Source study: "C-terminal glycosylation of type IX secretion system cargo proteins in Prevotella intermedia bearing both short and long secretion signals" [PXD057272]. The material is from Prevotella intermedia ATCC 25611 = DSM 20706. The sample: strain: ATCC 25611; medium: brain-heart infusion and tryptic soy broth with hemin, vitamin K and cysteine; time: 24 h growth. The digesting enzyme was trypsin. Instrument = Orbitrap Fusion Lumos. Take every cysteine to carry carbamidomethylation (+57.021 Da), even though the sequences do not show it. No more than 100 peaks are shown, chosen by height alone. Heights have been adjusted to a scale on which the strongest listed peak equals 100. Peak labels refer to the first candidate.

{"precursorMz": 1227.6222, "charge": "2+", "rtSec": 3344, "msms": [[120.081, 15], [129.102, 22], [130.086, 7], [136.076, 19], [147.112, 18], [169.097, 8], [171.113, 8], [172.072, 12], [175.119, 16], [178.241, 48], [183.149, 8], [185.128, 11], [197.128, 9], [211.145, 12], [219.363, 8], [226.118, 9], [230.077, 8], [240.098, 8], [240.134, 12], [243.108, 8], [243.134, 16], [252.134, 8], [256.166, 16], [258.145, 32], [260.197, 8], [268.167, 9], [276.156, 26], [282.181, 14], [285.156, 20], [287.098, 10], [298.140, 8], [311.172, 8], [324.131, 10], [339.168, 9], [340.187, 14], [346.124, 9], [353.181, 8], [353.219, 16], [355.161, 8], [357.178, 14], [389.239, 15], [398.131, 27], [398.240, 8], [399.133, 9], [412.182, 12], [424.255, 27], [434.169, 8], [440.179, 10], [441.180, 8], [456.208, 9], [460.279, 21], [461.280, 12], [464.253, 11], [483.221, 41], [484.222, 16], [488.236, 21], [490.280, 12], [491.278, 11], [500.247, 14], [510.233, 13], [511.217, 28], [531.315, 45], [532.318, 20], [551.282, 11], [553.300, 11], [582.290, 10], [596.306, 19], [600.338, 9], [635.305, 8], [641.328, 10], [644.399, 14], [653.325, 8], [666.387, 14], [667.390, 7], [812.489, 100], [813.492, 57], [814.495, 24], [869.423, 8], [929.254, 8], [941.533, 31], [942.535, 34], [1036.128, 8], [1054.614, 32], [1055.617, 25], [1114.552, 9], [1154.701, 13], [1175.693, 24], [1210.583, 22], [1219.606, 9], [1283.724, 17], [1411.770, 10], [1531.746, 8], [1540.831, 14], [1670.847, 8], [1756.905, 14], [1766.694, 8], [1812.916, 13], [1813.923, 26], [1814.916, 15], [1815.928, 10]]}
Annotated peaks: 147.112 [y1], 276.156 [y2], 389.239 [y3], 460.279 [y4], 531.315 [y5], 644.399 [y6], 812.489 [y8], 941.533 [y9], 1054.614 [y10], 1411.770 [y13], 1540.831 [y14], 1756.905 [y16], 1813.923 [y17], 641.328 [b7], 129.102 [y1-H2O], 130.086 [y1-NH3], 258.145 [y2-H2O], 398.131 [b5-NH3], 510.233 [b6-H2O], 511.217 [b6-NH3], 256.166 [internal AIA], 282.181 [internal PAI], 285.156 [internal NGL], 287.098 [internal GDN], 298.140 [internal EPA], 340.187 [internal IEP], 346.124 [internal SEE], 353.219 [internal PAIA], 398.240 [internal NGLL], 424.255 [internal PAIAA], 399.133 [b5-NH3 13C], 461.280 [y4 13C], 532.318 [y5 13C], 813.492 [y8 13C], 814.495 [y8 13C2], 942.535 [y9 13C], 1055.617 [y10 13C], 1814.916 [y17 13C], 1815.928 [y17 13C2]
Leading candidate: AGDNGLLGSEEQ(+0.98)EVIEPAIAALEK (0.60); alternatively AGDNGLLGSEEQEVIEPAIAALEK as its M+1 isotope (0.15)
Either deamidation, or the instrument picked a heavier isotope.
Precursor neutral mass: 2453.230 Da